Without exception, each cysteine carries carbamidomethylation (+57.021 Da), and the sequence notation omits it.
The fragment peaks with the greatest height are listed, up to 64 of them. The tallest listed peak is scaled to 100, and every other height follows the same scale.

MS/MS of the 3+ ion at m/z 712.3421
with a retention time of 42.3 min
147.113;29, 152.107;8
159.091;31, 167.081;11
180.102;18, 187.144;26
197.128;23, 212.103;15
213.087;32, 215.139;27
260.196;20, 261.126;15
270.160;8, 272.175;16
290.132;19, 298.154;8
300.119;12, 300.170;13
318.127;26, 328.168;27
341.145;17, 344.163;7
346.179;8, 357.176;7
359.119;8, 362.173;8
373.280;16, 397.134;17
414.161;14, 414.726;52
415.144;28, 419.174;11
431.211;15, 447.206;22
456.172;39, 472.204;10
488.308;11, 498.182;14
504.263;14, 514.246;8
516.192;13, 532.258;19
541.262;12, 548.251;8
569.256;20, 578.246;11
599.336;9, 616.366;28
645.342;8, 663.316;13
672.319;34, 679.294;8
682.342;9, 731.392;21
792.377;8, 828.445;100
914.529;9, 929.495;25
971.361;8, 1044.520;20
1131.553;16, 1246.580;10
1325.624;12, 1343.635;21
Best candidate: LTMWIM[Oxidation]PN[Deamidated]SDTPDQDLLK, high, 98%
PTMs: oxidation on M6 and deamidation on N8 | Formula: C93H147N21O32S2 | Monoisotopic mass: 2133.9962 Da | Mass error: +3.8 ppm | Explained intensity: 84% | Backbone bonds with an ion: 16 of 17 | Source protein: Extracellular solute-binding protein family 1 (Cthe_1020, A3DE73) | Residues whose order the peaks leave open: L1-T2
Matched peaks:
ion	m/z
y1	147.11
y2	260.20
y3	373.28
y3²⁺	187.14
y4	488.31
y5	616.37
y6	731.39
y7	828.45
y7²⁺	414.73
y8	929.50
y9	1044.52
y10	1131.55
y11	1246.58
y12	1343.64
y12²⁺	672.32
b2	215.14
b3	346.18
b4	532.26
b5	645.34
b6	792.38
y5-NH3	599.34
y5-NH3²⁺	300.17
y12-H2O	1325.62
y12-H2O²⁺	663.32
b2-H2O	197.13
b3-H2O	328.17
b4-H2O	514.25
a4	504.26
int PN[Deamidated]	213.09
int IM[Oxidation]	261.13
int MW-CO	290.13
int PN[Deamidated]S	300.12
int MW	318.13
int PDQ	341.15
int QDL	357.18
int DQD	359.12
int PN[Deamidated]SD	415.14
int TMW	419.17
int MWI	431.21
int WIM[Oxidation]	447.21
int PDQD	456.17
int DQDL	472.20
int PN[Deamidated]SDT	516.19
int PDQDL	569.26
int MWIM[Oxidation]	578.25
int PDQDLL	682.34
immonium W	159.09

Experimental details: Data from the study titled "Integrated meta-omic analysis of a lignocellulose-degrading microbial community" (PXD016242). A cellulose-degrading, methane-producing microbial consortium (SEM1b) enriched from a biogas reactor was grown on spruce cellulose and sampled over its life cycle at eight time points in triplicate flasks. Metaproteomics, with metatranscriptomics and metabolomics, was used to estimate absolute protein and RNA levels and protein-to-RNA ratios per population over time. Enzyme used for proteolysis: trypsin. Spectra were recorded on Q Exactive using HCD fragmentation.